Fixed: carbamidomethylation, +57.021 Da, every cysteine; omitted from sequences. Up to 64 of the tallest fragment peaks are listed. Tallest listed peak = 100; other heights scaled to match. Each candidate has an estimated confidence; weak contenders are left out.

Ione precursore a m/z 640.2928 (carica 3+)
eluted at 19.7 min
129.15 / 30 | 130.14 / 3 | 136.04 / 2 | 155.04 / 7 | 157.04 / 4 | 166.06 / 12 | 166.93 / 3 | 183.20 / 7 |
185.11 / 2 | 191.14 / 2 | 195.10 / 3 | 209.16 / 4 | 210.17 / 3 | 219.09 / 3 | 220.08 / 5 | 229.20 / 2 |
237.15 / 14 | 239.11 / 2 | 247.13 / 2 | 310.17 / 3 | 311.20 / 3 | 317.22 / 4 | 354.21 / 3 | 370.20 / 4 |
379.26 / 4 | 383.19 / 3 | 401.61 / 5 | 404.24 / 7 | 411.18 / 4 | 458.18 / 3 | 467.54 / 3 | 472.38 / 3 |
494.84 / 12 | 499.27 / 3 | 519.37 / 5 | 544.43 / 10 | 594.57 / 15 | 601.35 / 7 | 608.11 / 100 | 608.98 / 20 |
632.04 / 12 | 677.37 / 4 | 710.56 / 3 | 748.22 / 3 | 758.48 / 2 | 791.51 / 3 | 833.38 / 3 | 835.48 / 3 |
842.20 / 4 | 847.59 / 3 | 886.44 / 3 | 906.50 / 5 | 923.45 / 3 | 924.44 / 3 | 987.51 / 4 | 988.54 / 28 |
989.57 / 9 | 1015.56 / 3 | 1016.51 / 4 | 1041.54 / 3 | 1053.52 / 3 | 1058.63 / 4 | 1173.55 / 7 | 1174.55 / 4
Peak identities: 404.24 y4, 519.37 y5 +D, 886.44 y8 +EHT, 987.51 y9 +T, 1058.63 y10 +A, 1173.55 y11 +D, 791.51 y15²⁺, 237.15 b2 +VH, 758.48 b14²⁺, 209.16 a2, 310.17 a3, 1174.55 y11+i
Proposed sequence: VHTDGHVDATEHTDAGTR [99%]
Mass error: +0.0 ppm
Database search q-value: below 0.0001
Observed mass: 1917.857 Da
Residues whose order the peaks leave open: V1-H2, D4-V7, E11-T13, A15-R18

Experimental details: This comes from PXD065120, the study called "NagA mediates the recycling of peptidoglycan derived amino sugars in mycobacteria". organism=Mycolicibacterium smegmatis. The sample: material: whole cells; medium: Middlebrook 7H9; time: mid-exponential phase (OD600 0.8); genotype: wild type. Protease used: trypsin. Measured on Orbitrap Fusion. Low-resolution MS/MS; allow 0.5 m/z on fragment masses.